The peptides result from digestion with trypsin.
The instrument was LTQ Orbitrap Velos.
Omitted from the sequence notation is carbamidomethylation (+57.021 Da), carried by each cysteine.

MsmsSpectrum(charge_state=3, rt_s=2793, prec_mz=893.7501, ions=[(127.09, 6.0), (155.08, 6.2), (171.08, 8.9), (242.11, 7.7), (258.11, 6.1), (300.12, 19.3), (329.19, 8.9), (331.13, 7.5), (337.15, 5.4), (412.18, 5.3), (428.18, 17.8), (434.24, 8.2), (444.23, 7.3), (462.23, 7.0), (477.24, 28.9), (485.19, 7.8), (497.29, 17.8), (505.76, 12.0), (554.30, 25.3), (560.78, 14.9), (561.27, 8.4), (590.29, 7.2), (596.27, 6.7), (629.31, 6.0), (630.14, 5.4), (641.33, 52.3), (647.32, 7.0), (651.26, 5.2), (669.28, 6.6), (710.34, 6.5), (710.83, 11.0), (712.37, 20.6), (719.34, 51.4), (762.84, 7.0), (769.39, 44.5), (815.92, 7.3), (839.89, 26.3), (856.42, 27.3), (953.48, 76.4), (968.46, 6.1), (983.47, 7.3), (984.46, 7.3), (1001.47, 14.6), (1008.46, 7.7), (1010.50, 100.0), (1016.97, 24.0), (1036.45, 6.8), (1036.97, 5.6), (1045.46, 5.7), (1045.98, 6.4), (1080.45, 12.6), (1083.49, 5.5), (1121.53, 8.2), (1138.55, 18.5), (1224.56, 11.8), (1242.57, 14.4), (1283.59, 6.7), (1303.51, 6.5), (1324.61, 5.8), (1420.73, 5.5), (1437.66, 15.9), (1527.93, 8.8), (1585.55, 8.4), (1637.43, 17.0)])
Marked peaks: 329.19 y3 | 497.29 y5 | 554.30 y6 | 641.33 y7 | 712.37 y8 | 769.39 y9 | 856.42 y10 | 953.48 y11 | 477.24 y11^2 | 1010.50 y12 | 505.76 y12^2 | 1138.55 y13 | 1324.61 y15 | 1437.66 y16 | 719.34 y16^2 | 839.89 y19^2 | 968.46 y22^2 | 1016.97 y23^2 | 1045.46 y24^2 | 462.23 b5 | 590.29 b6 | 647.32 b7 | 1001.47 b11 | 1242.57 b14 | 1121.53 y13-NH3 | 560.78 y13-H2O^2 | 561.27 y13-NH3^2 | 710.34 y16-H2O^2 | 710.83 y16-NH3^2 | 1008.46 y23-NH3^2 | 1036.97 y24-NH3^2 | 331.13 b4-H2O | 444.23 b5-H2O | 629.31 b7-H2O | 983.47 b11-H2O | 1224.56 b14-H2O | 434.24 a5 | 127.09 internal GP-CO | 155.08 internal GP | 171.08 internal P[+15.9949]G | 242.11 internal GSP | 258.11 internal EQ | 300.12 internal P[+15.9949]GE | 412.18 internal EQGP | 428.18 internal P[+15.9949]GEQ | 485.19 internal P[+15.9949]GEQG
Proposed sequence: GFSGLQGPP[+15.9949]GSPGSP[+15.9949]GEQGPSGASGPAGPR (prob. 65%)
Observed mass: 2678.228 Da